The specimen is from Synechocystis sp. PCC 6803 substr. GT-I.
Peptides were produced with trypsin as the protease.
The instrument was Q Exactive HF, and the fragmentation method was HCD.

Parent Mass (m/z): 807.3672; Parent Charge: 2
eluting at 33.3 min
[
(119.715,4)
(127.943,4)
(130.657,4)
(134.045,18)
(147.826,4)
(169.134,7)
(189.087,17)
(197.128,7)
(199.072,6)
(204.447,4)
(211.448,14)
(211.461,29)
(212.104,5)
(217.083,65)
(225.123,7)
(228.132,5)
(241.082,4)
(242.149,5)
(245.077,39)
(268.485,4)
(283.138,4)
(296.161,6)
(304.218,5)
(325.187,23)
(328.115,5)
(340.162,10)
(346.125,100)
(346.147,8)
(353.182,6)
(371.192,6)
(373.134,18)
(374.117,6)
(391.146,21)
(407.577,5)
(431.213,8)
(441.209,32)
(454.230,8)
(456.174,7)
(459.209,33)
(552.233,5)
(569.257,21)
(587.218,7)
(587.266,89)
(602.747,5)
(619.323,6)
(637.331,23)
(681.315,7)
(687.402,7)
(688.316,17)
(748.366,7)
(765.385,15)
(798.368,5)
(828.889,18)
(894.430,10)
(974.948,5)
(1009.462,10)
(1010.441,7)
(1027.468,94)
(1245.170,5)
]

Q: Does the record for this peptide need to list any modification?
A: Modifications to report: none.

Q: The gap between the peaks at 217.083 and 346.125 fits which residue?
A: The peaks are 129.042 apart, matching glutamate (E) with residue mass 129.043.

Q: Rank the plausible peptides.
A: SEELQPNQTPVQED
Confidence: 0.99

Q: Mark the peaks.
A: 134.045 -> y1, 169.134 -> internal-PV-CO, 189.087 -> a2, 197.128 -> internal-PV, 199.072 -> b2-H2O, 212.104 -> internal-PN, 217.083 -> b2, 242.149 -> internal-LQ, 245.077 -> y2-H2O, 325.187 -> internal-PVQ, 328.115 -> b3-H2O, 340.162 -> internal-QPN, 346.125 -> b3, 353.182 -> internal-ELQ-H2O, 371.192 -> internal-ELQ, 373.134 -> y3-H2O, 374.117 -> y3-NH3, 391.146 -> y3, 431.213 -> a4, 441.209 -> internal-PNQT, 454.230 -> internal-PVQE, 459.209 -> b4, 569.257 -> b5-H2O, 587.266 -> b5, 637.331 -> internal-PNQTPV, 688.316 -> y6, 798.368 -> b7, 1009.462 -> b9-H2O, 1010.441 -> b9-NH3, 1027.468 -> b9

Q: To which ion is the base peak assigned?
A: The peak at m/z 346.125 belongs to b3, i.e. the first 3 residues (SEE), charge 1+.

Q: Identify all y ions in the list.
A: y1, y3 and y6.

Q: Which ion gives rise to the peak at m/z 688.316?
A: At m/z 688.316: y6, corresponding to the last 6 residues (TPVQED), charge 1+.

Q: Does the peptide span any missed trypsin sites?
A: Zero missed sites.